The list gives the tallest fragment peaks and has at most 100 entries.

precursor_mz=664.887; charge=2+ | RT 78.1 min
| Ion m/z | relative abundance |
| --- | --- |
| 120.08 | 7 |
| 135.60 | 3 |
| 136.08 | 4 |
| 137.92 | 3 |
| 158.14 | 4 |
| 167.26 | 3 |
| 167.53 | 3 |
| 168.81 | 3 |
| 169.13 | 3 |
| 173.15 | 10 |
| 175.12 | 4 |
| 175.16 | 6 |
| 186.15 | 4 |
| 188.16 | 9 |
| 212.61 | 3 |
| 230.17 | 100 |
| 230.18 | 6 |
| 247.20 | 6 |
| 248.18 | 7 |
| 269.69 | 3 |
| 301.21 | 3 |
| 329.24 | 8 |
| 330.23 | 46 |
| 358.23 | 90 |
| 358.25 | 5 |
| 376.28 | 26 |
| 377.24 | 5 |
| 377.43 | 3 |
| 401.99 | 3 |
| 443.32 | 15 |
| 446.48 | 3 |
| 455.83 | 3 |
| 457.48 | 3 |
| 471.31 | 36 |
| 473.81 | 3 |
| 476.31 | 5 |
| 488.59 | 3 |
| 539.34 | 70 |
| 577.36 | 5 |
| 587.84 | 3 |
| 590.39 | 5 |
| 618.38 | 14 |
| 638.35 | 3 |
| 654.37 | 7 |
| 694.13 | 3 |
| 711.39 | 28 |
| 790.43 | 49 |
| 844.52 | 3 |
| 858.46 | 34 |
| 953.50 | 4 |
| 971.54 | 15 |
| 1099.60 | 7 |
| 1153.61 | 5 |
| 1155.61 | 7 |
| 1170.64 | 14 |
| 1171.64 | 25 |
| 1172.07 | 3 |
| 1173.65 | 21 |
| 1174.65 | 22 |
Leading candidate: [+229.1629]-QIFGDYK[+229.1629]
Certainty: near certain
Calculated mass: 1327.7542 Da
Matched intensity: 69%
Species: Mus musculus
Interpreted peaks: 376.28 = y1+ | 539.34 = y2+ | 654.37 = y3+ | 711.39 = y4+ | 858.46 = y5+ | 971.54 = y6+ | 358.23 = b1+ | 471.31 = b2+ | 618.38 = b3+ | 790.43 = b5+ | 953.50 = b6+ | 330.23 = a1+ | 443.32 = a2+ | 590.39 = a3+ | 120.08 = imm(F) | 136.08 = imm(Y) | 230.17 = intact tag

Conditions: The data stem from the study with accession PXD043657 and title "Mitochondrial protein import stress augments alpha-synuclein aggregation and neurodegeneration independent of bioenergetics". Species sampled: Mus musculus. Conditions of this sample: material: spinal cord, Triton X-100 insoluble fraction; extract: 0.5% Triton X-100 insoluble fraction. Proteins were subjected to digestion with trypsin. MS/MS acquired on Orbitrap Fusion Lumos.